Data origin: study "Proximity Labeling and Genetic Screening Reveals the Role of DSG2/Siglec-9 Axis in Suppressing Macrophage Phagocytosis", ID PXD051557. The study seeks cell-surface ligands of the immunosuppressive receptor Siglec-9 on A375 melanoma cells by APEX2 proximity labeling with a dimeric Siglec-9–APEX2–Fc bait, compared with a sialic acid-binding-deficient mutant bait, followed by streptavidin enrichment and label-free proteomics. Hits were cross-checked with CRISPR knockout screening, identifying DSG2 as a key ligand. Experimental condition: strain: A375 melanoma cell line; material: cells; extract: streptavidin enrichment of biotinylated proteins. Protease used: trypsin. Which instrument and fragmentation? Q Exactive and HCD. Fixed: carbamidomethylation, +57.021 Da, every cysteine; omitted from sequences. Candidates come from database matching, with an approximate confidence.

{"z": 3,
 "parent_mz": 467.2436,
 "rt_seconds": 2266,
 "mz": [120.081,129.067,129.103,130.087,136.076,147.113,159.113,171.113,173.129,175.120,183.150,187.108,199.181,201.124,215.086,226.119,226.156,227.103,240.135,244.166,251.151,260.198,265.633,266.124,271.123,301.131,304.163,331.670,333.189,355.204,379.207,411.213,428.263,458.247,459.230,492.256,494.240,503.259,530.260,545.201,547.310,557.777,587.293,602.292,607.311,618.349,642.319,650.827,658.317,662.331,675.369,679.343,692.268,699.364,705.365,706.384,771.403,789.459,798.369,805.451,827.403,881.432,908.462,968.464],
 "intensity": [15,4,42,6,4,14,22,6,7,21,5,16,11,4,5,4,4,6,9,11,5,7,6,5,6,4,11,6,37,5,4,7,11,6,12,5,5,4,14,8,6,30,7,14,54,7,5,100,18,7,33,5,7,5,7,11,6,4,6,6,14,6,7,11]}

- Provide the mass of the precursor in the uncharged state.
  In daltons, 1398.709, from (m/z − 1.00728) × 3.

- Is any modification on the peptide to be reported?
  Negative.

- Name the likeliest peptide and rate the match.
  VSVMRPQPGDTGR
Match confidence: 0.99

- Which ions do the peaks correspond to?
  a2 159.113; y1 175.120; b2 187.108; int(PQ) 226.119; y3 333.189; y9 2+ 492.256; y10 2+ 557.777; y6 602.292; y11 2+ 607.311; y12-NH3 2+ 642.319; y12 2+ 650.827; y8 827.403

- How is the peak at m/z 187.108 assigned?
  The annotation at m/z 187.108 is b2, which stands for the first 2 residues (VS), charge 1+.